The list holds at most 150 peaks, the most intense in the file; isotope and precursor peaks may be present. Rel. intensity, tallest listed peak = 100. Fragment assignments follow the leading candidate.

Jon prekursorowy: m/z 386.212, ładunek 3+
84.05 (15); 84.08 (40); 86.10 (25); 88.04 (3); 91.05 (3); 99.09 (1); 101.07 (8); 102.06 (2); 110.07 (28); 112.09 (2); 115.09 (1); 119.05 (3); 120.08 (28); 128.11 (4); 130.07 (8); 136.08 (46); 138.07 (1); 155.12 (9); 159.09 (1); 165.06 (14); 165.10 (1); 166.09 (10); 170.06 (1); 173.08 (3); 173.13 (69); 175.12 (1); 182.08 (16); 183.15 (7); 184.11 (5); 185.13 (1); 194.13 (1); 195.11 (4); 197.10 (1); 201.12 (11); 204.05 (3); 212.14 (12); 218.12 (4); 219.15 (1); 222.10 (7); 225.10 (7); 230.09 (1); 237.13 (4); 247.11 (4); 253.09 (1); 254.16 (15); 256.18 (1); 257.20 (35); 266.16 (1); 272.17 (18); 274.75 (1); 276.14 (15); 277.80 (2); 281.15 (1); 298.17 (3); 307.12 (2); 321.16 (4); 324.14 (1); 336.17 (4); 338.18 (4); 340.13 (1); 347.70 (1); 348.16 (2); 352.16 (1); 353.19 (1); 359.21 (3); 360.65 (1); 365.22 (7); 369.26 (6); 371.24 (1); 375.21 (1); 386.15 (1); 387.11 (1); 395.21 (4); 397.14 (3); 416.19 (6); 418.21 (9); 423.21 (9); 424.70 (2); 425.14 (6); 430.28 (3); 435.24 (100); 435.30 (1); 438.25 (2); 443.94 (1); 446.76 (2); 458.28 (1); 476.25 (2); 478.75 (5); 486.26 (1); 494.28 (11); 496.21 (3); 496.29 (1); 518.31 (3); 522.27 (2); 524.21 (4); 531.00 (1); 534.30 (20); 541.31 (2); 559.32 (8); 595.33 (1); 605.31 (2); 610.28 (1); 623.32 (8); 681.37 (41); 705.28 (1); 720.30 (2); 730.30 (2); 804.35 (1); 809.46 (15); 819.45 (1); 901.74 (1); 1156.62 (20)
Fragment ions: 182.08: y1, 338.18: y2, 435.24: y3, 218.12: y3^2, 534.30: y4, 681.37: y5, 809.46: y6, 478.75: y7^2, 201.12: b2, 348.16: b3, 476.25: b4, 623.32: b5, 819.45: b7, 321.16: y2-NH3, 418.21: y3-NH3, 446.76: y7-CH4SO^2, 559.32: b5-CH4SO, 605.31: b5-H2O, 173.13: a2, 595.33: a5, 1156.62: precursor, 247.11: VM[Oxidation] internal, 254.16: PR internal, 276.14: M[Oxidation]K internal, 375.21: VM[Oxidation]K internal, 423.21: M[Oxidation]KF internal, 522.27: VM[Oxidation]KF internal, 84.08: imm. K-NH3, 112.09: imm. R-NH3, 120.08: imm. F, 136.08: imm. Y
Suggested sequence: TVM[Oxidation]KFVPRY, 0.99
Mods: oxidation on M3; Calculated mass: 1155.6111 Da; Explained intensity: 58%; Source protein: Adipocyte plasma membrane-associated protein (APMAP, Q9HDC9); Residues: 353-361; Protein's organism: Homo sapiens; Order taken from the database: T1-V2

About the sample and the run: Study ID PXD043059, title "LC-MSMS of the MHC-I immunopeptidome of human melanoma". Species: Homo sapiens. Measurement was carried out with no protease digestion. Analysis was carried out on orbitrap.